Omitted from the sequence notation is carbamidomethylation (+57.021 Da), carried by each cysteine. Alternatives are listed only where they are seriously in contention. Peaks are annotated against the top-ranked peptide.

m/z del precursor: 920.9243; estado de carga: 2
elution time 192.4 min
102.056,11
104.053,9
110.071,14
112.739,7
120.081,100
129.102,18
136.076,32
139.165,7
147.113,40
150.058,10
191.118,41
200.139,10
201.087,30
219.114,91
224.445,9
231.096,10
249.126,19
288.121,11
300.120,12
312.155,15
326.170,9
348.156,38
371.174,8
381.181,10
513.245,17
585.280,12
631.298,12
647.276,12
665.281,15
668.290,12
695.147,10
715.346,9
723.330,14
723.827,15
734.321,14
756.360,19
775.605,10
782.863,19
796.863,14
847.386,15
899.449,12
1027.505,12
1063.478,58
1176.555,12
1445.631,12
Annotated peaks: y1 +M 150.058 | y2 +V 249.126 | y6 734.321 | y9 +SEL 1063.478 | y10 +I 1176.555 | y15^2+ 847.386 | b2 +FA 219.114 | b3 +E 348.156 | b6 +STE 665.281 | b13 1445.631 | b13^2+ 723.330 | b14^2+ +F 796.863 | b6-18 647.276 | a2 191.118 | int. AE 201.087 | int. TE 231.096 | E immonium 102.056 | M immonium 104.053 | H immonium 110.071 | F immonium 120.081 | b13^2+ iso1 723.827
Proposed peptides:
1) FAESTEISELSHNFVM (prob. 0.99)
Modifications: none
Theoretical neutral mass: 1839.8349 Da
Share of listed intensity explained: 63%
Bond coverage: 9 of 15
Source protein: Thioredoxin domain-containing protein 12 (TXNDC12, O95881)
Position in protein: 76-91
Measured neutral mass: 1839.834 Da

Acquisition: Sampled organism(s): Homo sapiens. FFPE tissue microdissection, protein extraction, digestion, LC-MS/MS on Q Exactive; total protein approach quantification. Recorded for this sample: material: colorectal tissue, microdissected cells (FFPE); clinical group: cancer. MS2 fragmentation method: HCD.